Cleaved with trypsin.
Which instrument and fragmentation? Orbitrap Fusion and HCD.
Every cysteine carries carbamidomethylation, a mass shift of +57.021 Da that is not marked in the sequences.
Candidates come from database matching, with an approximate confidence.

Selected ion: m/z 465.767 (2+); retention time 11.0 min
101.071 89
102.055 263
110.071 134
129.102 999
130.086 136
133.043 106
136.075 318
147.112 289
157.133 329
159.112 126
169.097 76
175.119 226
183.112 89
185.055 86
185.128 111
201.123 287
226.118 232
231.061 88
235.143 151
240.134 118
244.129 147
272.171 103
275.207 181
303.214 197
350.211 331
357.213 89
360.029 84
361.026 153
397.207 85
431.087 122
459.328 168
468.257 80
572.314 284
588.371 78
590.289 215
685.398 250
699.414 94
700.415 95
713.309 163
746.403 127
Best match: ALNLEDKK
Reliability: fairly high
Elemental formula: C40H71N11O14
Monoisotopic mass: 929.5182 Da
Explained intensity: 33%
Cleavages seen: 3 of 7
Peak assignments: 129.102 = y1-H2O; 157.133 = a2; 147.112 = y1; 102.055 = imm. E; 275.207 = y2; 130.086 = y1-NH3; 746.403 = y6; 185.128 = b2